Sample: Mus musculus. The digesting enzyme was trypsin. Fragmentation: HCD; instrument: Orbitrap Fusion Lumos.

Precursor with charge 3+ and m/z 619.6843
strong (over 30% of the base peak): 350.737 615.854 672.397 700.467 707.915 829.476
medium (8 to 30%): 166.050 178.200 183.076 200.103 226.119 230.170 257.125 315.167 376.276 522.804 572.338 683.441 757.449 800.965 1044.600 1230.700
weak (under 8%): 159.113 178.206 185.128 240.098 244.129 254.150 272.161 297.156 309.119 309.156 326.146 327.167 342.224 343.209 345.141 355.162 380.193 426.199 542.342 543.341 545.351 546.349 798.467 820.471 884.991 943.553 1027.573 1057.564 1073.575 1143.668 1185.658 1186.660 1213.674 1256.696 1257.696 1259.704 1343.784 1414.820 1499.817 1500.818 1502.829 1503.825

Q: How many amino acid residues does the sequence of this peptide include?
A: Its length is 16 residues.

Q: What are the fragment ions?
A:
376.276 → y(1)
700.467 → y(4)
350.737 → y(4)++
943.553 → y(6)
1044.600 → y(7)
522.804 → y(7)++
1143.668 → y(8)
572.338 → y(8)++
1230.700 → y(9)
615.854 → y(9)++
1343.784 → y(10)
672.397 → y(10)++
1414.820 → y(11)
707.915 → y(11)++
757.449 → y(12)++
800.965 → y(13)++
829.476 → y(14)++
200.103 → b(2)
257.125 → b(3)
683.441 → y(4)-NH3
342.224 → y(4)-NH3++
798.467 → y(5)-NH3
1027.573 → y(7)-NH3
1213.674 → y(9)-NH3
820.471 → y(14)-H2O++
884.991 → y(15)-NH3++
183.076 → b(2)-NH3
240.098 → b(3)-NH3
326.146 → b(4)-H2O
426.199 → b(5)-NH3
185.128 → int AL
226.119 → int GSV-H2O
244.129 → int GSV
254.150 → int ALS-H2O
272.161 → int ALS
315.167 → int GSVA
345.141 → int TQD
230.170 → tag ion

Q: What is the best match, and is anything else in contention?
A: AQGSVALSVTQDPARK(+229.16) [secure]